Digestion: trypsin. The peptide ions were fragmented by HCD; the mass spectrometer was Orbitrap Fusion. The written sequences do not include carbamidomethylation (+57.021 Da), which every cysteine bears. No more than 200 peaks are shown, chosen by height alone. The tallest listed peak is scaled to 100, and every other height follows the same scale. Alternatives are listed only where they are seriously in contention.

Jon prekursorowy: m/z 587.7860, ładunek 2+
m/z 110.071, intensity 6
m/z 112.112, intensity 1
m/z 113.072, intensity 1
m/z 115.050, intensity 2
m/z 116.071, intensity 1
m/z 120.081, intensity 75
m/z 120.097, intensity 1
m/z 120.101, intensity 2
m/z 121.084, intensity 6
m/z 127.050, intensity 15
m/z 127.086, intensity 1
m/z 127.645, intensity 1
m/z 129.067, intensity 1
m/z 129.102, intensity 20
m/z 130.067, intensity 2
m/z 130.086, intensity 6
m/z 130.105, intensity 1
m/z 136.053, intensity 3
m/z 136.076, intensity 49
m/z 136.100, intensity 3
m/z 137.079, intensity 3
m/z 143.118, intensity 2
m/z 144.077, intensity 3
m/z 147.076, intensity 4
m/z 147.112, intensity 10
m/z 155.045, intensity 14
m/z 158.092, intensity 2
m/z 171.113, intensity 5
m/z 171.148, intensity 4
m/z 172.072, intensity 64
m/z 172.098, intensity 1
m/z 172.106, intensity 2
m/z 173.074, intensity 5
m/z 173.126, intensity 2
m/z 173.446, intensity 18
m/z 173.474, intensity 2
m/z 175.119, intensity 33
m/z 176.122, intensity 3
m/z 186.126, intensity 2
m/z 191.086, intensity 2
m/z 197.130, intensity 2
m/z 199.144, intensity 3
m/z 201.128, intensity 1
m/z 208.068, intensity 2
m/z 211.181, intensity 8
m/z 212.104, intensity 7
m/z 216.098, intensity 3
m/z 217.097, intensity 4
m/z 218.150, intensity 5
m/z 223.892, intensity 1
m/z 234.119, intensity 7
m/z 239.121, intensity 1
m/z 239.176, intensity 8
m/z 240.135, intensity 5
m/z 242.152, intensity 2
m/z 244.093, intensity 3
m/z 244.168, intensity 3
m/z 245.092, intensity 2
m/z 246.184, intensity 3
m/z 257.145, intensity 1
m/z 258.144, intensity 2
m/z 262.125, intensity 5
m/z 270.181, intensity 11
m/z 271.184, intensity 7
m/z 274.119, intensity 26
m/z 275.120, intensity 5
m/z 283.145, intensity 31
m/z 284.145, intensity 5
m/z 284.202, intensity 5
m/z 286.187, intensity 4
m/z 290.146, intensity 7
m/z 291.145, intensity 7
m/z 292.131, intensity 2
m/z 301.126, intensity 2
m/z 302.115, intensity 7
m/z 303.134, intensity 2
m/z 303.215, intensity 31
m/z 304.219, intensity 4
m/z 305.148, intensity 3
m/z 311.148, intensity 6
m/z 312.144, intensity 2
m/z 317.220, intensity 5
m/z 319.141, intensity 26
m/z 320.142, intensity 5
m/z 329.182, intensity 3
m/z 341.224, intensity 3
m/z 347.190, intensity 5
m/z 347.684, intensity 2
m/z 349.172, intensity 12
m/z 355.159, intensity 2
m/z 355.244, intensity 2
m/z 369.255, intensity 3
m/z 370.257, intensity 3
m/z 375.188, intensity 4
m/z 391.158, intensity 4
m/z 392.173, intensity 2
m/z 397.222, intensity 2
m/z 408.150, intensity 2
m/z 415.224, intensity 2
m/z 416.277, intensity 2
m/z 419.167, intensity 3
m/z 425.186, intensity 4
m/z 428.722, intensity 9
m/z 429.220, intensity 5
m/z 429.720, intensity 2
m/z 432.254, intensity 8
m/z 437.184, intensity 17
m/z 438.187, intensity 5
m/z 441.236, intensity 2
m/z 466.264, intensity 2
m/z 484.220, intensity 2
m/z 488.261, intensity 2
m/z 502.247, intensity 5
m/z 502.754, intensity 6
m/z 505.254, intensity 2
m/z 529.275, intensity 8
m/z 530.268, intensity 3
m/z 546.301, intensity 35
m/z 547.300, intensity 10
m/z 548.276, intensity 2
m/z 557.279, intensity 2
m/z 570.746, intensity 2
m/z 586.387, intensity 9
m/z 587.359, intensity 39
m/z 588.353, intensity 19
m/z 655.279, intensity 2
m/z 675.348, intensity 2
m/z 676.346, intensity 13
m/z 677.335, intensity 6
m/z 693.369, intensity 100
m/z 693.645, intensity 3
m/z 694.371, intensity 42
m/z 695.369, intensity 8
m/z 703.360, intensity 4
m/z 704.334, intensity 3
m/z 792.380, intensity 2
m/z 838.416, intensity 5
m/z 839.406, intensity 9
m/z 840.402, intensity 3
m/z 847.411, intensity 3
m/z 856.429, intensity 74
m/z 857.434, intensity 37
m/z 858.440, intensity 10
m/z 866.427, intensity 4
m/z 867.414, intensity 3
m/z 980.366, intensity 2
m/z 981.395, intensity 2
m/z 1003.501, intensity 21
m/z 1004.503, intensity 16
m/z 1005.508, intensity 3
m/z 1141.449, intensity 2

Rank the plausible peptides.
- GNFYFNEKR, 0.99

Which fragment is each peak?
120.081 (immonium F), 121.084 (immonium F M+1), 136.076 (immonium Y), 137.079 (immonium Y M+1), 144.077 (a2), 155.045 (b2-NH3), 158.092 (y1-NH3), 172.072 (b2), 173.074 (b2 M+1), 175.119 (y1), 176.122 (y1 M+1), 216.098 (NE-CO internal), 240.135 (EK-H2O internal), 244.093 (NE internal), 258.144 (EK internal), 286.187 (y2-NH3), 291.145 (a3), 301.126 (b3-H2O), 302.115 (b3-NH3), 303.215 (y2), 304.219 (y2 M+1), 319.141 (b3), 320.142 (b3 M+1), 347.190 (y5++), 425.186 (NFY internal), 428.722 (y6++), 429.220 (y6++ M+1), 429.720 (y6++ M+2), 432.254 (y3), 529.275 (y4-NH3), 546.301 (y4), 547.300 (y4 M+1), 676.346 (y5-NH3), 693.369 (y5), 694.371 (y5 M+1), 695.369 (y5 M+2), 838.416 (y6-H2O), 839.406 (y6-NH3), 856.429 (y6), 857.434 (y6 M+1), 858.440 (y6 M+2), 1003.501 (y7), 1004.503 (y7 M+1), 1005.508 (y7 M+2)

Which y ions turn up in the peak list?
y1, y2, y3, y4, y5, y6 and y7.